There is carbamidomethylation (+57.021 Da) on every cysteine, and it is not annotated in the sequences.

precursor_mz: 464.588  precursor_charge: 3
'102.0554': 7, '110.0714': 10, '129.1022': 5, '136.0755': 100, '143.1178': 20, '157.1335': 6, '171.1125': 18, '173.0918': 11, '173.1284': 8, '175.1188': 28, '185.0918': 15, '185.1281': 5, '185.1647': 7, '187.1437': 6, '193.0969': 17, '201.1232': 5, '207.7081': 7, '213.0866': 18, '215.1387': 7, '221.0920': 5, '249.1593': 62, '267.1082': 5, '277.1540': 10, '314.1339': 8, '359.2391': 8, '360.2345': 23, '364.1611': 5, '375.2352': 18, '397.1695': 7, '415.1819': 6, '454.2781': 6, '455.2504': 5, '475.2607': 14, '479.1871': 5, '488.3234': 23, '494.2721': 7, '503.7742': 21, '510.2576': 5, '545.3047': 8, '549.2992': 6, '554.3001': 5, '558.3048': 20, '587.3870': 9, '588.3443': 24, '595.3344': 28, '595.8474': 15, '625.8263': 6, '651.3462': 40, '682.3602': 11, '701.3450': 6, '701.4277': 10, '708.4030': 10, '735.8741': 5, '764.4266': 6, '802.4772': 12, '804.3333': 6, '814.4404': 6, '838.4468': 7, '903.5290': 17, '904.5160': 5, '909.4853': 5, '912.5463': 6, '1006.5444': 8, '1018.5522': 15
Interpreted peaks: 175.1188 [y1 +R]; 360.2345 [y3 +GK]; 475.2607 [y4 +D]; 588.3443 [y5 +L]; 701.4277 [y6 +I]; 802.4772 [y7 +T]; 903.5290 [y8 +T]; 1018.5522 [y9 +D]; 558.3048 [y10²⁺ +P]; 277.1540 [b2 +IY]; 549.2992 [y10-H2O²⁺]; 249.1593 [a2]; 185.0918 [int(PD-CO)]; 187.1437 [int(TI-CO)]; 213.0866 [int(PD)]; 215.1387 [int(TI)]; 314.1339 [int(PDT)]; 415.1819 [int(PDTT)]; 136.0755 [immonium Y]
Top hit: IYPDTTILDGKR
Chance of being right: 0.99
Modified residues: none; Elemental formula: C62H102N16O20; Monoisotopic mass: 1390.7456 Da; Share of listed intensity explained: 48%; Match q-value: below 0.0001; Order not shown by the fragments: I1-Y2, G10-K11
Looks chimeric with: VALTPAGVHELAGR, charge 3, m/z 464.26; its peaks: 171.1125 [b2]; 545.3047 [y5]; 682.3602 [y6]; 838.4468 [y8]; 909.4853 [y9]; 1006.5444 [y10]

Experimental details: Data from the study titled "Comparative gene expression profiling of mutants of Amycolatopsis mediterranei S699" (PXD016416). The origin of the sample is Amycolatopsis mediterranei S699. Conditions of this sample: material: cells. Proteins were proteolysed with trypsin. The mass spectrometer used for acquisition was Q Exactive.